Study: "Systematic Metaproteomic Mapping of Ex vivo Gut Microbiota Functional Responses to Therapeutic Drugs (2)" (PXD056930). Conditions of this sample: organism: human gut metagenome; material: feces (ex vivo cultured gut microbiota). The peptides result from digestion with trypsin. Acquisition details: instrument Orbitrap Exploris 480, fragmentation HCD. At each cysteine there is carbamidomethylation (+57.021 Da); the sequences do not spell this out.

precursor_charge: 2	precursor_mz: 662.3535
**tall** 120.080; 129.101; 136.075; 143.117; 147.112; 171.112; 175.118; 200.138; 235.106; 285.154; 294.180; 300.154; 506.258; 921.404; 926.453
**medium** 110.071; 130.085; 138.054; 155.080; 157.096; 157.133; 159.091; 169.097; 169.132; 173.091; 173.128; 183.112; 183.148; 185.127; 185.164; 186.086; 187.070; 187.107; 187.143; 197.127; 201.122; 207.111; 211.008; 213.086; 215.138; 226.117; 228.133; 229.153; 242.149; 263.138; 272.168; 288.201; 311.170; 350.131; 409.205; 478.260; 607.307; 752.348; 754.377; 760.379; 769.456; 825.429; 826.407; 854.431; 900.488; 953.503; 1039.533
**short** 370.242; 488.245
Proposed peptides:
  VANLTAFTPDFK	99%
Mods: none
Elemental formula: C62H94N14O18
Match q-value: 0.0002
Observed mass: 1322.692 Da
Order not shown by the fragments: V1-A2, T5-A6
What each peak is: {"147.112": "y1", "294.180": "y2", "409.205": "y3", "506.258": "y4", "607.307": "y5", "754.377": "y6", "926.453": "y8", "1039.533": "y9", "171.112": "b2", "285.154": "b3", "129.101": "y1-H2O", "130.085": "y1-NH3", "488.245": "y4-H2O", "143.117": "a2", "155.080": "internal-TA-H2O", "173.091": "internal-TA", "186.086": "internal-AN", "187.143": "internal-LT-CO", "197.127": "internal-LT-H2O", "200.138": "internal-NL-CO", "213.086": "internal-PD", "215.138": "internal-LT", "228.133": "internal-NL", "120.080": "F immonium"}